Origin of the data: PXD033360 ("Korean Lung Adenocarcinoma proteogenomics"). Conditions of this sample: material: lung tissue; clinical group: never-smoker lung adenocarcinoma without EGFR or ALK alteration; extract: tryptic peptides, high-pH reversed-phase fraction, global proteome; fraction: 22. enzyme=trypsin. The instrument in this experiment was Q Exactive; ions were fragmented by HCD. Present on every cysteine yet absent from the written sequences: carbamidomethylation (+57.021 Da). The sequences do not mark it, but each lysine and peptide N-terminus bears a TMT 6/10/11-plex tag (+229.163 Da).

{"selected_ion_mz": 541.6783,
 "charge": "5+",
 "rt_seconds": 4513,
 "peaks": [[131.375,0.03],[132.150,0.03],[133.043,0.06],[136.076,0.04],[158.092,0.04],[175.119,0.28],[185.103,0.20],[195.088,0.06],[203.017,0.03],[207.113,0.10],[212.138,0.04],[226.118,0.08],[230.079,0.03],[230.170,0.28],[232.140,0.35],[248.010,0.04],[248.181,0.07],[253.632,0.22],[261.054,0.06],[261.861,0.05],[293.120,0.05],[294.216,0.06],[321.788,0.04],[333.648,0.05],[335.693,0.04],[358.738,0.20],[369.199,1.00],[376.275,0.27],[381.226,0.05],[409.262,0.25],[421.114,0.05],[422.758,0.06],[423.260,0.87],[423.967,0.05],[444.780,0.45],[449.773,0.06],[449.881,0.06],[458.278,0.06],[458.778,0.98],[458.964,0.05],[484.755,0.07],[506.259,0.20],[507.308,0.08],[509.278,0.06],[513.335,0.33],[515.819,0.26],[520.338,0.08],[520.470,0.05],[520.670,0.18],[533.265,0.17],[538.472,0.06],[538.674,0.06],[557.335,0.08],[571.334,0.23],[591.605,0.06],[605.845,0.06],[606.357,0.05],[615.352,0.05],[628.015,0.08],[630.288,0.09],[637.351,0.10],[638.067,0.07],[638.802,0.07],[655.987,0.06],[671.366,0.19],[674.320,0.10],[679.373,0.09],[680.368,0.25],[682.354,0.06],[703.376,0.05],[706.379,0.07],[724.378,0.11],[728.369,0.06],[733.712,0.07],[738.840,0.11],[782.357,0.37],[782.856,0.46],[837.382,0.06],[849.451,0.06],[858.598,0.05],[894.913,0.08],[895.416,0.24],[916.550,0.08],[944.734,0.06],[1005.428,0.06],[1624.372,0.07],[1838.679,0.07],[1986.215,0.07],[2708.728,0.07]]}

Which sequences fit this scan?
  KEEAPQSEAPRVEECHHGR (99%)

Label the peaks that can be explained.
133.043 (C(cam) immonium) | 158.092 (y1-NH3) | 175.119 (y1) | 185.103 (y3^2) | 195.088 (HG internal) | 226.118 (PQ internal) | 230.170 (intact tag) | 232.140 (y2) | 253.632 (y4^2) | 294.216 (b1^2) | 333.648 (y5^2) | 358.738 (b2^2) | 369.199 (y3) | 423.260 (b3^2) | 449.773 (b4-H2O^2) | 449.881 (y11^3) | 458.778 (b4^2) | 506.259 (y4) | 507.308 (b5^2) | 571.334 (b6^2) | 605.845 (b7-H2O^2) | 630.288 (y10-NH3^2) | 637.351 (b13^3) | 638.802 (y10^2) | 674.320 (y11^2) | 679.373 (b8^2) | 680.368 (b14^3) | 706.379 (b9-NH3^2) | 733.712 (b15^3) | 738.840 (y12^2) | 782.357 (y13^2) | 782.856 (y13^2 isotope) | 837.382 (y14-H2O^2) | 894.913 (y15^2) | 916.550 (b4) | 1005.428 (y8-H2O)

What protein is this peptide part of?
Protein ITPRID2 (ITPRID2, P28290), residues 809 to 827.

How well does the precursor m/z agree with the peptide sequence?
Compared with the calculated m/z (541.6783), the error amounts to -0.1 ppm.

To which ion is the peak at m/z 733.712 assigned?
m/z 733.712, ion b15^3, the first 15 residues (KEEAPQSEAPRVEEC), charge 3+.

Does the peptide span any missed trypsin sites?
No cut occurred after K1 and R11, so the count is 2.